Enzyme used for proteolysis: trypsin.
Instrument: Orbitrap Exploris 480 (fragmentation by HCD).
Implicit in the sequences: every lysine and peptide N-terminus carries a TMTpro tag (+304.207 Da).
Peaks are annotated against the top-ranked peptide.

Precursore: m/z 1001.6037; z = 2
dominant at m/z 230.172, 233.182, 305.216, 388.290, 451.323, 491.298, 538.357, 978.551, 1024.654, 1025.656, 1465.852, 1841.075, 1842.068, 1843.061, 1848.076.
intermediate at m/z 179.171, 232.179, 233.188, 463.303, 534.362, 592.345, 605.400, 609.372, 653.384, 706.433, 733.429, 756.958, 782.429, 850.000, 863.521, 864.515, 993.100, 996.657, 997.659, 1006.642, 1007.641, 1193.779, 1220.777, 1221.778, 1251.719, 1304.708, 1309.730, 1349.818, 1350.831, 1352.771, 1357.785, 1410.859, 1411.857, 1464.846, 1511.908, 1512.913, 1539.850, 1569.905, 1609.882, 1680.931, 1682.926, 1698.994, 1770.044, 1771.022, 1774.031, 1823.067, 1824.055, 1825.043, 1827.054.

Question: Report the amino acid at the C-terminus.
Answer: Lysine, symbol K.

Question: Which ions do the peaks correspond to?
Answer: [(451.323, "y1"), (538.357, "y2"), (653.384, "y3"), (782.429, "y4"), (978.551, "y6"), (1410.859, "y7"), (1511.908, "y8"), (491.298, "b1"), (592.345, "b2"), (1024.654, "b3"), (1220.777, "b5"), (1349.818, "b6"), (1464.846, "b7"), (1006.642, "b3-H2O"), (463.303, "a1"), (996.657, "a3"), (305.216, "whole tag"), (997.659, "a3 M+1"), (1025.656, "b3 M+1"), (1350.831, "b6 M+1")]

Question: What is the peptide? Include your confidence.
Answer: WTKPVEDSK, 0.99

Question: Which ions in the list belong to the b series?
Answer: b1, b2, b3, b5, b6 and b7.

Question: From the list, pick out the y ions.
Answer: y1, y2, y3, y4, y6, y7 and y8.